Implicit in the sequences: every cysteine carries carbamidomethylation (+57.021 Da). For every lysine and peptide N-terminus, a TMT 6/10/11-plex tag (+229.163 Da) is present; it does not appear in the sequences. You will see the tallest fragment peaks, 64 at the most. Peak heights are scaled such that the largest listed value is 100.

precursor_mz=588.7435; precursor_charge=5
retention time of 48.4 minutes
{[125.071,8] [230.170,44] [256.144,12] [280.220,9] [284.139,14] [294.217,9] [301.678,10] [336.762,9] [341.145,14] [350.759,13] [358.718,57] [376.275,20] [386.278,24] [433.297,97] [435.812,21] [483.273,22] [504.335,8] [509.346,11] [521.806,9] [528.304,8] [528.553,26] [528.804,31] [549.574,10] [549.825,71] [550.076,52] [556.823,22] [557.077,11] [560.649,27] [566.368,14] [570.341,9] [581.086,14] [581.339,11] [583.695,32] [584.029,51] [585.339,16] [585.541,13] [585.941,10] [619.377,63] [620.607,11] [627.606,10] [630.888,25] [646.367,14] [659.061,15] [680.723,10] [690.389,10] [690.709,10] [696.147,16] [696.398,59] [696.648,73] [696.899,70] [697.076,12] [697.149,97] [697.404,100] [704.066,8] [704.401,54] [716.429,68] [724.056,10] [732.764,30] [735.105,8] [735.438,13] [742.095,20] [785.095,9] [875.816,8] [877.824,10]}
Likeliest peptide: unidentified

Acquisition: Source organism: Eriocheir sinensis. The sample: material: androgenic gland. The peptides come from proteins digested with trypsin. MS2 spectra: HCD, acquired on Q Exactive HF.